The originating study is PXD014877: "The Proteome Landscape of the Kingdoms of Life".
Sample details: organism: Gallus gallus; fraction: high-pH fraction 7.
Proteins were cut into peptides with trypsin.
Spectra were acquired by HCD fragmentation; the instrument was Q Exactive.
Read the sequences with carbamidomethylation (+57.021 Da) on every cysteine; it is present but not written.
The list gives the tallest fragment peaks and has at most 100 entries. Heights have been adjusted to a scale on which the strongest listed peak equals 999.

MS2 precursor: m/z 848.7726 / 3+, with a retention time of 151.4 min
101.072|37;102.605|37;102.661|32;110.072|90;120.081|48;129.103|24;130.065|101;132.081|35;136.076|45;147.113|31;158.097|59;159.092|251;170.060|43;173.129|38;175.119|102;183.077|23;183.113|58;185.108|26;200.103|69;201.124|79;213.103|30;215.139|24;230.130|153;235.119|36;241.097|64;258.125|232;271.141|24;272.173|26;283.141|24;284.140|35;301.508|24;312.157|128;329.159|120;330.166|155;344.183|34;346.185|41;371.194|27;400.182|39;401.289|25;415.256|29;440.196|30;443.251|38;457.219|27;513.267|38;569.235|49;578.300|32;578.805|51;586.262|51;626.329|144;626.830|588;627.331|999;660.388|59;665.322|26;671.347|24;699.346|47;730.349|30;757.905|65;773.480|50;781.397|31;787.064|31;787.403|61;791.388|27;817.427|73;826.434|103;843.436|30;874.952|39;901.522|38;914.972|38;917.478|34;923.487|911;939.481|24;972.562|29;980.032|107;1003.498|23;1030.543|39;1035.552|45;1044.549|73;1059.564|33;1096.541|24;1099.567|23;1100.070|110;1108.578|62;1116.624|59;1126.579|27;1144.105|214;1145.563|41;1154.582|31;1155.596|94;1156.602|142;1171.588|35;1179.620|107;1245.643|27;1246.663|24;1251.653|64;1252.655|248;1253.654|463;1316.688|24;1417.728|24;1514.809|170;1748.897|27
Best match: WAAQELPPHPTAEGSAQLCVLIR
Certainty: 99%
Mods: only the fixed ones | Formula: C113H178N32O33S | Calculated mass: 2543.2955 Da | Precursor error: +0.2 ppm | Protein: Sjoegren syndrome/scleroderma autoantigen 1 (ZNRD2, A0A8V0X0C7) | Residues: 153-175 | Protein's organism: Gallus gallus | Measured neutral mass: 2543.296 Da | Order taken from the database: G14-S15, C19-V20
Labelled peaks: 101.072 imm Q | 110.072 imm H | 159.092 imm W | 175.119 y1 | 200.103 int(AQ) | 230.130 a2 | 235.119 int(PH) | 258.125 b2 | 271.141 int(AAQ) | 329.159 b3 | 371.194 int(QEL) | 400.182 int(AAQE) | 401.289 y3 | 440.196 b4-17 | 457.219 b4 | 569.235 b5-17 | 586.262 b5 | 660.388 y5 | 671.347 a6 | 699.346 b6 | 757.905 y14(2+) | 773.480 y6 | 817.427 y15-18(2+) | 826.434 y15(2+) | 874.952 y16(2+) | 901.522 y7 | 914.972 y17-17(2+) | 923.487 y17(2+) | 972.562 y8 | 980.032 y18(2+) | 1035.552 y19-18(2+) | 1044.549 y19(2+) | 1099.567 y20-18(2+) | 1100.070 y20-17(2+) | 1108.578 y20(2+) | 1116.624 y10 | 1144.105 y21(2+) | 1179.620 y22(2+) | 1245.643 y11 | 1316.688 y12 | 1417.728 y13 | 1514.809 y14 | 1748.897 y16